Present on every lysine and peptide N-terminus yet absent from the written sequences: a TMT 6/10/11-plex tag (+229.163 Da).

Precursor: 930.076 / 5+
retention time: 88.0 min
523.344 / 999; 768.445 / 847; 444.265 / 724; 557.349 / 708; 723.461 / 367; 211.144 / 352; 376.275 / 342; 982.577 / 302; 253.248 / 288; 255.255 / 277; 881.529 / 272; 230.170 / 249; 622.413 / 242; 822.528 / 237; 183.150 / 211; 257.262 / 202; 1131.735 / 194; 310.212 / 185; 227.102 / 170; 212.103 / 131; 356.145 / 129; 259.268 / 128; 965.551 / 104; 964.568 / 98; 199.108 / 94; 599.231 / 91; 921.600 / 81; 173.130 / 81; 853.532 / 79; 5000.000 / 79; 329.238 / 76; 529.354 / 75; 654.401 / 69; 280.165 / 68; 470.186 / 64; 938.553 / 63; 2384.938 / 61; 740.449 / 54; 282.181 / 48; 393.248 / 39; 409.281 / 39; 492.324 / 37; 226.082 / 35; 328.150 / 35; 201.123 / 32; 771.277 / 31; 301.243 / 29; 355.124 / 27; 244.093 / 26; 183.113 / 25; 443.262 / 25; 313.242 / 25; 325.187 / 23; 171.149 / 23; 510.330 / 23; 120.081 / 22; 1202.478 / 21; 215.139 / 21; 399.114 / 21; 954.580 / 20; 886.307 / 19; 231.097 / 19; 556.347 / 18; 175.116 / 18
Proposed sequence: VDIPNITPEENEGDDADDNEKNDTESSIPLVVTVFK
Probability correct: 90%
Close rivals: nothing close
Formula: C192[13C]12H324N45[15N]3O74
Monoisotopic mass: 4645.3379 Da
Protein: Mitochondrial glycoprotein (KIW84_034391, A0A9D4XZC5)
Protein positions: 123-158
Peak assignments:
m/z 120.081: imm F
m/z 173.130: internal SI-CO
m/z 183.113: internal SI-H2O
m/z 183.150: internal IP-CO
m/z 199.108: internal TP
m/z 201.123: internal SI
m/z 211.144: internal IP
m/z 212.103: internal PN
m/z 215.139: internal IT
m/z 226.082: internal EN-H2O
m/z 227.102: internal PE
m/z 230.170: intact tag
m/z 231.097: internal TE
m/z 244.093: internal EN
m/z 301.243: a1
m/z 310.212: internal PLV
m/z 325.187: internal IPN
m/z 328.150: internal TPE
m/z 329.238: b1
m/z 356.145: internal PEE
m/z 376.275: y1
m/z 409.281: internal PLVV
m/z 444.265: b2
m/z 470.186: internal PEEN
m/z 510.330: internal PLVVT
m/z 523.344: y2
m/z 529.354: a3
m/z 557.349: b3
m/z 599.231: internal PEENE
m/z 622.413: y3
m/z 654.401: b4
m/z 723.461: y4
m/z 740.449: a5
m/z 768.445: b5
m/z 822.528: y5
m/z 853.532: a6
m/z 881.529: b6
m/z 921.600: y6
m/z 954.580: a7
m/z 964.568: b7-H2O
m/z 965.551: b7-NH3
m/z 982.577: b7
m/z 1131.735: y8

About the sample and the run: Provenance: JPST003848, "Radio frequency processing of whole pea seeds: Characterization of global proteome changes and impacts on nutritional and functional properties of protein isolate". This one is from Lathyrus oleraceus subsp. oleraceus. The sample: material: seed protein isolate. Digestion: trypsin. Measured on Q Exactive.